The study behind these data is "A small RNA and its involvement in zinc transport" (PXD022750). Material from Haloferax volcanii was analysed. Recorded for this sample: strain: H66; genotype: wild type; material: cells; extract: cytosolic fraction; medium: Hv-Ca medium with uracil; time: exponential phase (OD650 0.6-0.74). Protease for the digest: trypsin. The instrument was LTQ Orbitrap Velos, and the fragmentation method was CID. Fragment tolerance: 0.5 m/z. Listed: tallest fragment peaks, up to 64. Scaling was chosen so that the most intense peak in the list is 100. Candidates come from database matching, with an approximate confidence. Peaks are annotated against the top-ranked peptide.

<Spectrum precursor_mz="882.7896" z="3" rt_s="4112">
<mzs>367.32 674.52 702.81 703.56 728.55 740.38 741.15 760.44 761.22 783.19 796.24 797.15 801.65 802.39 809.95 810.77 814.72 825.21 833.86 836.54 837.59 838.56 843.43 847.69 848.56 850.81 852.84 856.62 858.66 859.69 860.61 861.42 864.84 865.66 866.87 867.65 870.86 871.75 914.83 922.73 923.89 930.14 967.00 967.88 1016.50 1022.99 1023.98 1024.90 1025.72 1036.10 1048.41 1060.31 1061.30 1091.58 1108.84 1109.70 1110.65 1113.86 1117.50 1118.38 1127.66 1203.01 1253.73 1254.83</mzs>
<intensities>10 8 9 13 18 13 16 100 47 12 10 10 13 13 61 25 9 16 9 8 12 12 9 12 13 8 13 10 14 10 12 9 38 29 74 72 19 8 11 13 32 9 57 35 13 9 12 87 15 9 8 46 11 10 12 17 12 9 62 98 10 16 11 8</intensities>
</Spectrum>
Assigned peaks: y(8)+ (728.55), y(10)+ (922.73), y(15)++ (674.52), y(17)++ (760.44), y(18)++ (809.95), y(19)++ (866.87), y(20)++ (923.89), y(21)++ (967.00), y(22)++ (1024.90), y(23)++ (1060.31), y(24)++ (1117.50), y(26)++ (1203.01), y(26)+++ (802.39), b(11)+ (1127.66), y(9)-H2O+ (847.69), y(9)-NH3+ (848.56), b(11)-H2O+ (1109.70), y(20)-H2O++ or b(9)+ (914.83), b(11)-H2O+ iso1 (1110.65)
Plausible peptides:
1) ELGIDADSLNVN[+0.9840]GGAIALGHPLGASGAR: probable
Monoisotopic mass: 2645.3409 Da
Share of listed intensity explained: 46%
Bonds covered: 12 of 27
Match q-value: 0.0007
Precursor neutral mass: 2645.347 Da
Residues whose order the peaks leave open: E1-L2, G3-I4, N12-G13, G14-L18, G19-H20, P21-R28